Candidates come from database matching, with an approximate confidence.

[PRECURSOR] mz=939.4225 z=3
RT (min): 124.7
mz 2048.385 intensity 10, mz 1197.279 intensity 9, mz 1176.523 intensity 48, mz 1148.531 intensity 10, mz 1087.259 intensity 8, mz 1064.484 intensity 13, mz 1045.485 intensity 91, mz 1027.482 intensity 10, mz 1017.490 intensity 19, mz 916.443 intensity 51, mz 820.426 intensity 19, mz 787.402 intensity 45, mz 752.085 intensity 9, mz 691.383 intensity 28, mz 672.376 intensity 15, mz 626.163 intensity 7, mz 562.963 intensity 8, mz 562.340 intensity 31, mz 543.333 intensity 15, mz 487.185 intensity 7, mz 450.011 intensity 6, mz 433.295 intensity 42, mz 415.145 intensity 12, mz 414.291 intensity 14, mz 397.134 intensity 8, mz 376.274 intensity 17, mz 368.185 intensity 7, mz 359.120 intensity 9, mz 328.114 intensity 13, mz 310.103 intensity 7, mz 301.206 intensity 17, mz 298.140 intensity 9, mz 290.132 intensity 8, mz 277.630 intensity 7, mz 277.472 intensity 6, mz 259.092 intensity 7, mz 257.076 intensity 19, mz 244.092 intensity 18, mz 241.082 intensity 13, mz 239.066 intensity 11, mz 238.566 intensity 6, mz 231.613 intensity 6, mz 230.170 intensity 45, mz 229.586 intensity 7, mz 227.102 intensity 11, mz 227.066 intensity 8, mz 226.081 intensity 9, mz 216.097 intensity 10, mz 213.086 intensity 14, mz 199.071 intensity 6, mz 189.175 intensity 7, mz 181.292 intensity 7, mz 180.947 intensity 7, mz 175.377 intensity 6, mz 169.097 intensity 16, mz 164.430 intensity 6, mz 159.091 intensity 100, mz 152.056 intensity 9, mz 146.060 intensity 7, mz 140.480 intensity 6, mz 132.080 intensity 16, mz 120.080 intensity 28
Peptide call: (tmt)-ALEEDEEMWFNEDEEEEGK(tmt)
Match confidence: confident, 99%
Modified residues: a TMT 6/10/11-plex tag on the N-terminus and a TMT 6/10/11-plex tag on K19
Theoretical neutral mass: 2815.2424 Da
Explained intensity: 70%
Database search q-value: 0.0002
Protein match: Serine/threonine-protein phosphatase 4 regulatory subunit 3B (PPP4R3B, Q5MIZ7)
Residues: 708-726
Neutral mass: 2815.246 Da
Residues whose order the peaks leave open: W9-E12, D13-E14
Peak identities: 376.27 y1 | 433.30 y2 | 562.34 y3 | 691.38 y4 | 820.43 y5 | 1064.48 y7 | 301.21 b1 | 414.29 b2 | 543.33 b3 | 672.38 b4 | 787.40 b5 | 916.44 b6 | 1045.49 b7 | 1176.52 b8 | 1027.48 b7-H2O | 1017.49 a7 | 1148.53 a8 | 216.10 internal-NE-CO | 226.08 internal-NE-H2O | 241.08 internal-EE-H2O | 244.09 internal-NE | 259.09 internal-EE | 359.12 internal-NED | 120.08 Imm-F | 159.09 Imm-W | 230.17 cleaved tag

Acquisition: The analysed material came from Homo sapiens. The protein sample was treated with trypsin for digestion. Mass spectrometer: Q Exactive.